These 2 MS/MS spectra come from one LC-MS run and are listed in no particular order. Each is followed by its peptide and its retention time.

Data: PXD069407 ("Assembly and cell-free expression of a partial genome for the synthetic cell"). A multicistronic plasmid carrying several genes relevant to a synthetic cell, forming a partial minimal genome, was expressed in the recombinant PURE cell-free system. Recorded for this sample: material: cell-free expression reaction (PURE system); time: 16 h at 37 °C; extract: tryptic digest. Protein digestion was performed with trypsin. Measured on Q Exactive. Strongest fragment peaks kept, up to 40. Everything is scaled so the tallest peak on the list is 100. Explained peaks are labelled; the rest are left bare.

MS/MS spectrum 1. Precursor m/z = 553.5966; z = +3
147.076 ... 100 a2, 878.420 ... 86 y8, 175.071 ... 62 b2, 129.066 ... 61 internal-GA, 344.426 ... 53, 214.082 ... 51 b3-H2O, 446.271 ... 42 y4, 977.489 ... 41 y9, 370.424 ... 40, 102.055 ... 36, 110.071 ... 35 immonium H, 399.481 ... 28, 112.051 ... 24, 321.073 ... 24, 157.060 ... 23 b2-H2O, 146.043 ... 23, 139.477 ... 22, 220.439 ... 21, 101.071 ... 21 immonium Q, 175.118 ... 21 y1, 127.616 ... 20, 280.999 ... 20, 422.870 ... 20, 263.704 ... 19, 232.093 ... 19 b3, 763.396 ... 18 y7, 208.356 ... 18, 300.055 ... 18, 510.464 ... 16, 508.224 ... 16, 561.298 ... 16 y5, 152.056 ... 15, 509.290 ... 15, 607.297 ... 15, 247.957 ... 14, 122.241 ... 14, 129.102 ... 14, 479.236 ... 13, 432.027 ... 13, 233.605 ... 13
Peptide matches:
  SSGAGGQHVN[Deamidated]TTDSAIR (prob. 0.99)
Eluted at 35.3 min

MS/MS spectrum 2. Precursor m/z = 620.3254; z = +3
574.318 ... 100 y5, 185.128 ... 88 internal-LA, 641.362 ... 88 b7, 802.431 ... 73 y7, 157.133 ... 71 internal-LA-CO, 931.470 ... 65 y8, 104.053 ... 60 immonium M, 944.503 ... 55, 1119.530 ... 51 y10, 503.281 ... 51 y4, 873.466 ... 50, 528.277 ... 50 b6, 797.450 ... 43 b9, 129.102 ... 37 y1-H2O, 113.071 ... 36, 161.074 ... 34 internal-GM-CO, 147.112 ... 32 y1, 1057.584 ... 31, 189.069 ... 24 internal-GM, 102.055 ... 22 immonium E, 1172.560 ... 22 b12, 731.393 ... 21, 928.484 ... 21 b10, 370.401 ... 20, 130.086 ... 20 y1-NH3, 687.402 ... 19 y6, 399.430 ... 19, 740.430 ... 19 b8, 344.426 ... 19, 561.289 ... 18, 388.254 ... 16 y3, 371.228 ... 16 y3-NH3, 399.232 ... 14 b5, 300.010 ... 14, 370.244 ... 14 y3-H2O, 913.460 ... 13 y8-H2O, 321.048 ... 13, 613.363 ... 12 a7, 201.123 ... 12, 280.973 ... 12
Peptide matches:
  KAAGAELVGMEDLADQIK (prob. 0.99)
Eluted at 99.5 min